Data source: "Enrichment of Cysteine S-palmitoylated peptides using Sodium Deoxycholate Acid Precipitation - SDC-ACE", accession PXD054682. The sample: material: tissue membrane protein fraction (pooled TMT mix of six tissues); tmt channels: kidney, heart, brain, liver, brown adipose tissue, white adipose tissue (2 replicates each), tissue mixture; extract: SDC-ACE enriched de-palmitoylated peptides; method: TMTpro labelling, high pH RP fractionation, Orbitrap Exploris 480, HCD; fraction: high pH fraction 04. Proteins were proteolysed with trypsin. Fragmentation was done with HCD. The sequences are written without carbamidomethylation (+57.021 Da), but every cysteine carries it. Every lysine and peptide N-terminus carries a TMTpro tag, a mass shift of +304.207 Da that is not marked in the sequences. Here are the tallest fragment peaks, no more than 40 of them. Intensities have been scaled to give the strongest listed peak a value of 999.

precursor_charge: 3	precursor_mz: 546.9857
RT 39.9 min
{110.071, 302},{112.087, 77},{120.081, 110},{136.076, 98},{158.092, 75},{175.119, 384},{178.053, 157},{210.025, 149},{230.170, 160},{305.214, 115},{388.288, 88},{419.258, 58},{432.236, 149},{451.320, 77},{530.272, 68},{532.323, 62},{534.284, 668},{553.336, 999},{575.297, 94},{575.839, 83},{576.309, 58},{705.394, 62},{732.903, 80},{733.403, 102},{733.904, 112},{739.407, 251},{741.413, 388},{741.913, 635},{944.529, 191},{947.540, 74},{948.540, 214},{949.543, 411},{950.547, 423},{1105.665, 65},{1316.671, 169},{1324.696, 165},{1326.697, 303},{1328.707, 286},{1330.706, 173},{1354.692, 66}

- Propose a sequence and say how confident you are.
  - NDPKSINSR | 0.99

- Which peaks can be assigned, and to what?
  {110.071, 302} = n/a,{112.087, 77} = imm. R-NH3,{120.081, 110} = n/a,{136.076, 98} = n/a,{158.092, 75} = y(1)-NH3+,{175.119, 384} = y(1)+,{178.053, 157} = n/a,{210.025, 149} = n/a,{230.170, 160} = n/a,{305.214, 115} = tag ion,{388.288, 88} = n/a,{419.258, 58} = b(1)+,{432.236, 149} = n/a,{451.320, 77} = n/a,{530.272, 68} = n/a,{532.323, 62} = b(4)++,{534.284, 668} = b(2)+,{553.336, 999} = y(7)++,{575.297, 94} = n/a,{575.839, 83} = b(5)++,{576.309, 58} = y(5)+,{705.394, 62} = n/a,{732.903, 80} = n/a,{733.403, 102} = n/a,{733.904, 112} = n/a,{739.407, 251} = n/a,{741.413, 388} = n/a,{741.913, 635} = n/a,{944.529, 191} = n/a,{947.540, 74} = n/a,{948.540, 214} = n/a,{949.543, 411} = n/a,{950.547, 423} = n/a,{1105.665, 65} = y(7)+,{1316.671, 169} = n/a,{1324.696, 165} = n/a,{1326.697, 303} = n/a,{1328.707, 286} = n/a,{1330.706, 173} = n/a,{1354.692, 66} = n/a

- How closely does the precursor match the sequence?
  From the calculated m/z, 546.9855, an error of +0.4 ppm follows.